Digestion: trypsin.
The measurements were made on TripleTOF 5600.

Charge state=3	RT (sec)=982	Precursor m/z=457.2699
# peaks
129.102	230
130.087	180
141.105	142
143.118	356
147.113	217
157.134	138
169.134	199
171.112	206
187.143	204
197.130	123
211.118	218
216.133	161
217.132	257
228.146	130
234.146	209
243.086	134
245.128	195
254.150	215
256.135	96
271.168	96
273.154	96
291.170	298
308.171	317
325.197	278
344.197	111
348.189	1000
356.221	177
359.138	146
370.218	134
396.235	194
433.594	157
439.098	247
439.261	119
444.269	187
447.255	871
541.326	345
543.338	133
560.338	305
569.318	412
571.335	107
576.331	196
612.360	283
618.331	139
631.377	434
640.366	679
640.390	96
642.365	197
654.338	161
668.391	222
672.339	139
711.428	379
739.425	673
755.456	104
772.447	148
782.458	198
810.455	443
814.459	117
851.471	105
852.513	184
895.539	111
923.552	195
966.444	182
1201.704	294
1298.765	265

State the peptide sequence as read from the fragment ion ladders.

The precursor has m/z 457.2699 and charge 3+, which gives a neutral mass of 1368.788 Da.

The y series goes from the C-terminus, and its starting value is water plus a proton (19.018):
y1 147.113: +128.095 = K
y2 234.146: +87.033 = S
y3 291.170: +57.024 = G
y4 348.189: +57.019 = G
y5 447.255: +99.066 = V
y6 560.338: +113.083 = L/I
y7 631.377: +71.039 = A
y? 1201.704: +570.327 = a gap, left open
y? 1298.765: +97.061 = P
Remaining mass between the last y ion and MH+: 71.03 = A

b ions, from the N-terminus, starting at a proton (1.007):
b? 396.235: +395.228 = a gap, left open
b? 640.366: +244.131 = possibly F + P, or L/I + M
b? 739.425: +99.059 = V
b? 810.455: +71.030 = A
b? 923.552: +113.097 = L/I

Across the two ladders, b 396.235 to the complement of y 1201.704: 227.14 = possibly A + R, or L/I + N, or Q + V

Partial sequence: AP[227.14][244.131]VALVGGSK. Leu and Ile weigh the same, so both are written L.

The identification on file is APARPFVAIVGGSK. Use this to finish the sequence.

- AR: calculated 227.138, observed 227.14
- PF: calculated 244.121, observed 244.131
The whole peptide comes to 1368.788 Da, against 1368.788 measured.

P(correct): 99%
Peak identities: 147.113 (y1 +K), 234.146 (y2 +S), 291.170 (y3 +G), 348.189 (y4 +G), 447.255 (y5 +V), 560.338 (y6 +I), 631.377 (y7 +A), 439.261 (y9++ +FV), 1201.704 (y12 +ARP), 1298.765 (y13 +P), 433.594 (y13+++), 396.235 (b4), 640.366 (b6 +PF), 739.425 (b7 +V), 370.218 (b7++), 810.455 (b8 +A), 923.552 (b9 +I), 612.360 (b13++), 129.102 (y1-H2O), 130.087 (y1-NH3), 216.133 (y2-H2O), 273.154 (y3-H2O), 141.105 (a2), 711.428 (a7), 143.118 (int(VA-CO)), 171.112 (int(VA)), 217.132 (int(PF-CO)), 228.146 (int(AR)), 245.128 (int(PF)), 325.197 (int(PAR)), 344.197 (int(PFV)), 569.318 (int(PARPF)), 668.391 (int(PARPFV))